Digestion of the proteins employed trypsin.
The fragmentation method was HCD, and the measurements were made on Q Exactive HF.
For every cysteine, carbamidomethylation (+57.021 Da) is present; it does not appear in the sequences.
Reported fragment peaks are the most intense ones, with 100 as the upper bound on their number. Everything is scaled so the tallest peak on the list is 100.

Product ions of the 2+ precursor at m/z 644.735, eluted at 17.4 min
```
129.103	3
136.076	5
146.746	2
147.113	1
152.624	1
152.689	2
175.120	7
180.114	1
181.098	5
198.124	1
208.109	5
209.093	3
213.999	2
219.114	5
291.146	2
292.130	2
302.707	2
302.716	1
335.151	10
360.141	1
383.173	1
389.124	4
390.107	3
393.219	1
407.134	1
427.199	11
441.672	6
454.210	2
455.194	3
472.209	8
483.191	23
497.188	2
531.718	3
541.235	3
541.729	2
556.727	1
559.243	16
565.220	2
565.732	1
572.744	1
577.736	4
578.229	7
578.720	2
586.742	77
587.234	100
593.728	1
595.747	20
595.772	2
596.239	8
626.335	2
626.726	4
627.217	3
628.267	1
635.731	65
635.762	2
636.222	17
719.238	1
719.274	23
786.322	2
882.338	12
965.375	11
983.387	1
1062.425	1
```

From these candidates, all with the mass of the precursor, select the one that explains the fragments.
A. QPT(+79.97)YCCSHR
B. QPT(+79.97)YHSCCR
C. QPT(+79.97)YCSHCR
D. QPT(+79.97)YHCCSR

C; QPT(+79.97)YCSHCR.

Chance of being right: 0.99
Fragment matches: immonium Y (136.076), y1 (175.120), a2 (198.124), b2-H2O (208.109), b2-NH3 (209.093), y2 (335.151), y5²⁺ (360.141), b3-H2O (389.124), b3-NH3 (390.107), b3 (407.134), y6²⁺ (441.672), y3 (472.209), y7-H3PO4²⁺ (483.191), y8-H3PO4²⁺ (531.718), y4-H2O (541.235), y4 (559.243), prec-H3PO4²⁺ (595.747), prec-H2O²⁺ (635.731), prec-NH3²⁺ (636.222), y5 (719.274), y6 (882.338), y7-H3PO4 (965.375), y8-H3PO4 (1062.425)